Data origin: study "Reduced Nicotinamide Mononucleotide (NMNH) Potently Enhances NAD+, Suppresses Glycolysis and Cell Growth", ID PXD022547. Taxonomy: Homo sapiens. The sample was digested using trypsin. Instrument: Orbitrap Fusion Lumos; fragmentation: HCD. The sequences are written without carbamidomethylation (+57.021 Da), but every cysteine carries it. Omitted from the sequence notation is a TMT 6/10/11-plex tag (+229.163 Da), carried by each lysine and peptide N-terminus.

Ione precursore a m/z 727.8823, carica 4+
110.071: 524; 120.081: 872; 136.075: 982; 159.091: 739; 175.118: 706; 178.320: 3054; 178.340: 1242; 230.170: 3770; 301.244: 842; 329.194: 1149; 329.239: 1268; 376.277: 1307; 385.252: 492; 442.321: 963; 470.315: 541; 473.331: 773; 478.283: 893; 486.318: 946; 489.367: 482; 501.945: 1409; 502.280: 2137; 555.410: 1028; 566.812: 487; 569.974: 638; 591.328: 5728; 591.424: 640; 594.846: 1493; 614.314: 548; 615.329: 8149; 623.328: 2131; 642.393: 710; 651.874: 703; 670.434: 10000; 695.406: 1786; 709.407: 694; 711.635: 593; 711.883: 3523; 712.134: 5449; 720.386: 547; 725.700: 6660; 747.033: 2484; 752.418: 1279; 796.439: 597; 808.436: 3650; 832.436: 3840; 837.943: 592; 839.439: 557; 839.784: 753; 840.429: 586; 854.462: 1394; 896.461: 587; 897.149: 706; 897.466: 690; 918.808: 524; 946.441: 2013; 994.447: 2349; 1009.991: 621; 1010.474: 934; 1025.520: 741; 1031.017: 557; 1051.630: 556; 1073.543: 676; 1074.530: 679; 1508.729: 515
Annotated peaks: 670.43 -> b4; 615.33 -> y9²⁺; 712.13 -> p-CH4SO⁴⁺ 13C; 230.17 -> whole tag; 711.88 -> p-CH4SO⁴⁺; 747.03 -> y16³⁺; 502.28 -> y7²⁺; 329.24 -> b1; 329.19 -> y3; 555.41 -> b3; 136.08 -> imm(Y); 442.32 -> b2; 301.24 -> a1; 159.09 -> imm(W); 175.12 -> y1; 709.41 -> b9²⁺; 840.43 -> b11²⁺; 1051.63 -> b7-NH3; 470.32 -> b6²⁺; 566.81 -> y8²⁺
Candidates, best first:
1) VLIDIREYWM(ox)DPEGEMKPGR (more likely than not)
2) VLIDIREYWMDPEGEM(ox)KPGR (less likely)
Same sequence; the site is what is uncertain.
From protein: Activated RNA polymerase II transcriptional coactivator p15 (SUB1, P53999) | Location: 81-100 | Neutral mass: 2907.500 Da